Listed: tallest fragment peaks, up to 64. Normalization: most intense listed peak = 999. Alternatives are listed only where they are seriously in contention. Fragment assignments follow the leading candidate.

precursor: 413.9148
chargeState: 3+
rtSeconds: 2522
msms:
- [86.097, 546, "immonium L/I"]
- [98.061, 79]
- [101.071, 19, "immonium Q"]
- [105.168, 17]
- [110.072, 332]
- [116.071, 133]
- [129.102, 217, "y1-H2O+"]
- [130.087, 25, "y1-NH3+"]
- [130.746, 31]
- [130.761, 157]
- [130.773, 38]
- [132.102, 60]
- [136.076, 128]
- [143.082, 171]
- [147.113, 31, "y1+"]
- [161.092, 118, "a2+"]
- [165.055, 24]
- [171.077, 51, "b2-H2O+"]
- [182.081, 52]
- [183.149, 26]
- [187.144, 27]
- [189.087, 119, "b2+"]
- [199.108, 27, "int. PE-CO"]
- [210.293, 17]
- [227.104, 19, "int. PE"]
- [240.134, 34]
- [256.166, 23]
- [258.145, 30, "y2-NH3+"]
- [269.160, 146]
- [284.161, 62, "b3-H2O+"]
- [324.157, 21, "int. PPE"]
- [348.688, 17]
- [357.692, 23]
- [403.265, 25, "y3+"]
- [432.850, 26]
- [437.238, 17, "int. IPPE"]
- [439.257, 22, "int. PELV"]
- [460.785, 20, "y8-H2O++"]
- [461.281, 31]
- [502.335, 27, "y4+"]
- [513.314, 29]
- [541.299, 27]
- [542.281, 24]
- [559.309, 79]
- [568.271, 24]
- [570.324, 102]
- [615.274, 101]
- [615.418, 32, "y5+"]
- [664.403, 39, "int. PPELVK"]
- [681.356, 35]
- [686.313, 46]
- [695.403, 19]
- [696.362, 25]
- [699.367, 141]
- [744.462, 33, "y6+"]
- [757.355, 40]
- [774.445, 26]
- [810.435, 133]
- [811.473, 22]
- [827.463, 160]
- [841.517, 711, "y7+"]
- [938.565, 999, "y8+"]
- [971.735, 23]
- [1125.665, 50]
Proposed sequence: STIPPELVKQK, probability 99%
PTMs: none; Molecular formula: C56H98N14O17; Mass error: -0.7 ppm; Intensity explained: 54%; Cleavages seen: 8 of 10; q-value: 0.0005; From protein: Serine/threonine-protein kinase RIO2 (RIOK2, Q9BVS4); Residues: 494-504; Species: Homo sapiens; Measured neutral mass: 1238.723 Da; Order not shown by the fragments: S1-T2, K9-Q10

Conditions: Source organism: Homo sapiens. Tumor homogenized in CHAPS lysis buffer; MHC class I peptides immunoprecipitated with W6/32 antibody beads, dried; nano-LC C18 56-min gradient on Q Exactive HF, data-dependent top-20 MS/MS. Sample details: material: ovarian tumor tissue; clinical group: high-grade serous ovarian carcinoma; extract: MHC class I immunoprecipitated peptides (W6/32). The workflow contained no protease digestion step. Data were collected on Q Exactive HF.